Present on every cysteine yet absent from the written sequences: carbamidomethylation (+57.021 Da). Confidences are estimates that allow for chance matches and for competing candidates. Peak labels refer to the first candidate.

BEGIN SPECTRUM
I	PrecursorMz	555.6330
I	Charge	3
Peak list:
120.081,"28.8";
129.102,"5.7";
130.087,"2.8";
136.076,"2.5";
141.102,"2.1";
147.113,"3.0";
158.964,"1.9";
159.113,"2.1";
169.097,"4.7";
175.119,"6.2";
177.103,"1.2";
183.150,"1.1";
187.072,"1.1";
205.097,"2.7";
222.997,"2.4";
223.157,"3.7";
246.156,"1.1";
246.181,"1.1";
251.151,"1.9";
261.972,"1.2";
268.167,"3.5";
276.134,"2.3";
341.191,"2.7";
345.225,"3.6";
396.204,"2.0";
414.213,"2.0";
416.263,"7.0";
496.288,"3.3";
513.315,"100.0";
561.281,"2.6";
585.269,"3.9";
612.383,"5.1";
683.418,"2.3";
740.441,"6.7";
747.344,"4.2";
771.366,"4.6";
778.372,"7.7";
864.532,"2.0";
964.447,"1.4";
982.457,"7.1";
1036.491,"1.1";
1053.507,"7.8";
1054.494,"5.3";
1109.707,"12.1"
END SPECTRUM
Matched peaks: 175.119 -> y1 +R; 246.156 -> y2 +A; 345.225 -> y3 +V; 416.263 -> y4 +A; 513.315 -> y5 +P; 612.383 -> y6 +V; 683.418 -> y7 +A; 740.441 -> y8 +G; 778.372 -> b7; 982.457 -> b9 +FG; 1053.507 -> b10 +A; 496.288 -> y5-17; 964.447 -> b9-18; 141.102 -> PA-28 internal; 169.097 -> PA internal; 177.103 -> FG-28 internal; 187.072 -> GE internal; 205.097 -> FG internal; 268.167 -> AVP internal; 276.134 -> FGA internal; 120.081 -> imm(F)
Top candidate: KNFTTGEFGAVPAVAR, probable
PTMs: none; Calculated monoisotopic mass: 1663.8682 Da; Precursor error: +5.4 ppm; Explained intensity: 74%; Bonds covered: 9 of 15; Protein match: Aconitate hydratase, mitochondrial (BJF96_g9031, A0AA44WB10); Location: 634-649; Taxon: Verticillium dahliae; Specificity: one end was not made by the enzyme; Order not shown by the fragments: K1-E7

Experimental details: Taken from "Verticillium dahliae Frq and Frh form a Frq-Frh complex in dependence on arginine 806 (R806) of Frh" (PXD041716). In terms of species, the sample is from Verticillium dahliae JR2. The sample: strain: JR2; material: mycelium; medium: simulated xylem medium; time: 2 days; extract: GFP pull-down eluate. The protease here was trypsin. Acquisition instrument: Q Exactive HF. Processing: isotope clusters collapsed and converted to charge 1; other peaks left as measured.